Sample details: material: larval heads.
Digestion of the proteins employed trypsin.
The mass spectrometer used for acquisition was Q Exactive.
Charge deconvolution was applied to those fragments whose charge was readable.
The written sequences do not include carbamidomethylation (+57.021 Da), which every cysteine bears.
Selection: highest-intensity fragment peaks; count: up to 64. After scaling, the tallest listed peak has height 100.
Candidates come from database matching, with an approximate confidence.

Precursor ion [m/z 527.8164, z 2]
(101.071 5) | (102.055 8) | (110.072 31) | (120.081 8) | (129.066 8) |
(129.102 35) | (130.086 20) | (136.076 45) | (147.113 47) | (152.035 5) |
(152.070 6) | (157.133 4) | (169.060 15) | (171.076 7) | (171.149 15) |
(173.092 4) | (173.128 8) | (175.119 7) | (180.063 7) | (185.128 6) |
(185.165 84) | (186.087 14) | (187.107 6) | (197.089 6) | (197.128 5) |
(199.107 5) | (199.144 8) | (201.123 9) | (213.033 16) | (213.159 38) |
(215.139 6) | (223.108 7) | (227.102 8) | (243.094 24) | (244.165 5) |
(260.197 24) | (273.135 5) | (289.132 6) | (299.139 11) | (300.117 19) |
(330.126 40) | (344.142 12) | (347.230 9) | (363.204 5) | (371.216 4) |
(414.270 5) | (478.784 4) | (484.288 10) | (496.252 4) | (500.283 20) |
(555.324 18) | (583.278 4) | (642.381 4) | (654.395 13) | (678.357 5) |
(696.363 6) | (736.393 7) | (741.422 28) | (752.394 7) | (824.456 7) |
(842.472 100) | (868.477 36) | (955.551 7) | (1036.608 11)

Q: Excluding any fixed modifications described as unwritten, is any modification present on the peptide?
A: None.

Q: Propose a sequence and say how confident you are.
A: VLTSVAHSLK
Posterior probability: 99%

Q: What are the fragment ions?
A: 110.072: imm(H); 129.102: y1-H2O; 130.086: y1-NH3; 147.113: y1; 173.128: SL-CO internal; 185.165: a2; 187.107: SV internal; 197.128: LT-H2O internal; 201.123: SL internal; 213.159: b2; 215.139: LT internal; 260.197: y2; 347.230: y3; 371.216: y7++; 484.288: y4; 555.324: y5; 654.395: y6; 741.422: y7; 824.456: y8-H2O; 842.472: y8; 955.551: y9

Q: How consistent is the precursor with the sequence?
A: Calculated m/z: 527.8164; error: 0.0 ppm.